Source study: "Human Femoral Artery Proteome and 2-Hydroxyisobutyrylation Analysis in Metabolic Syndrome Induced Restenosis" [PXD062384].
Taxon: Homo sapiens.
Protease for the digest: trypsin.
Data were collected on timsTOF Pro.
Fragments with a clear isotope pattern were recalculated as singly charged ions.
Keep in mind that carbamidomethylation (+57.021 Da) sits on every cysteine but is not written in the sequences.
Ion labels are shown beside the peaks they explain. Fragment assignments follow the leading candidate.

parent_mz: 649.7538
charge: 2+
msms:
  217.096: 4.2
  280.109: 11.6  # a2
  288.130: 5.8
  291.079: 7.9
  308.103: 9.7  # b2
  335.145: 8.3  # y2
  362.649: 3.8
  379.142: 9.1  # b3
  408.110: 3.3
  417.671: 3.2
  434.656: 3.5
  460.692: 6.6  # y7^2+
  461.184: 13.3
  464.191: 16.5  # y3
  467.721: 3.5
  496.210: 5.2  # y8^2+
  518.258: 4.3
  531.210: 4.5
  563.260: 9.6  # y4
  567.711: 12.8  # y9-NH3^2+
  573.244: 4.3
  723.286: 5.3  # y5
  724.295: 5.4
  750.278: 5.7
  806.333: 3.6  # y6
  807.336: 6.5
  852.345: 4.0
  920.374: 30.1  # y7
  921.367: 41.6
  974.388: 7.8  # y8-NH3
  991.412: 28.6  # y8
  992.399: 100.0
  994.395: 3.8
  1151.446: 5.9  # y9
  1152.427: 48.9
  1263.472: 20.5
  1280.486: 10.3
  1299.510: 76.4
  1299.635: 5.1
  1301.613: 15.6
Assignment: FCANT[-18.0106]CVECR, 90%
Calculated monoisotopic mass: 1297.5002 Da
Error: -5.5 ppm
Intensity explained: 30%
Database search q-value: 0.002
Neutral mass: 1297.493 Da
Order not fixed by the main ion series: C9-R10